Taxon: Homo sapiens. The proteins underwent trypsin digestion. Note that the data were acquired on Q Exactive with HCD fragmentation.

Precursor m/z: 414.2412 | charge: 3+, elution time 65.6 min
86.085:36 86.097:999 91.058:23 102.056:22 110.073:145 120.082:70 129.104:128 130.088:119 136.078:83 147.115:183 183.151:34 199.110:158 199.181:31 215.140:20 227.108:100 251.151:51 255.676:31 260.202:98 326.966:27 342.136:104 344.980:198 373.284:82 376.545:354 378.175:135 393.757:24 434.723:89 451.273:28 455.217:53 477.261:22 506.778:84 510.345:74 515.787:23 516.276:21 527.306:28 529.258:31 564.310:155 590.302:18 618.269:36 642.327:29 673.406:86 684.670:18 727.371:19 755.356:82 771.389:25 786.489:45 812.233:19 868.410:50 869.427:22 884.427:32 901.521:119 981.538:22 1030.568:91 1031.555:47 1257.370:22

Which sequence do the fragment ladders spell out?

Precursor: m/z 414.2412; charge: 3+; neutral mass: 1239.702 Da.

y series | from C-terminus | start H2O + H+ (19.018):
y1 147.115: +128.097 = K
y2 260.202: +113.087 = L/I
y3 373.284: +113.082 = L/I
y4 510.345: +137.061 = H
y5 673.406: +163.061 = Y
y6 786.489: +113.083 = L/I
y7 901.521: +115.032 = D
y8 1030.568: +129.047 = E
Remainder from the last y ion to MH+: 210.14 = tentatively L/I + P, order unknown

From a start of one proton (1.007), the b ions read from the N-terminal end:
b(n) 455.217: +454.210 = a gap, not read here
b(n) 868.410: +413.193 = a gap, not read here
What remains between the final b ion and the whole peptide (MH+, less water)? 354.29 = a gap, not read here

These steps get as far as <210.14>EDLYHLLK, leaving the gaps open. Mass does not tell L from I, so L stands for either.

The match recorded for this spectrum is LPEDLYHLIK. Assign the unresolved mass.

LP weighs 210.137, for the gap of 210.14.
Peptide mass: 1239.686 Da (calculated).

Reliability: high
Peak assignments: 147.115 = y_1, 260.202 = y_2, 373.284 = y_3, 510.345 = y_4, 255.676 = y_4(2+), 673.406 = y_5, 786.489 = y_6, 393.757 = y_6(2+), 901.521 = y_7, 451.273 = y_7(2+), 1030.568 = y_8, 515.787 = y_8(2+), 564.310 = y_9(2+), 376.545 = y_9(3+), 455.217 = b_4, 868.410 = b_7, 434.723 = b_7(2+), 129.104 = y_1-H2O, 130.088 = y_1-NH3, 506.778 = y_8-H2O(2+), 183.151 = a_2, 251.151 = int(HL), 86.097 = imm L/I, 102.056 = imm E, 110.073 = imm H, 136.078 = imm Y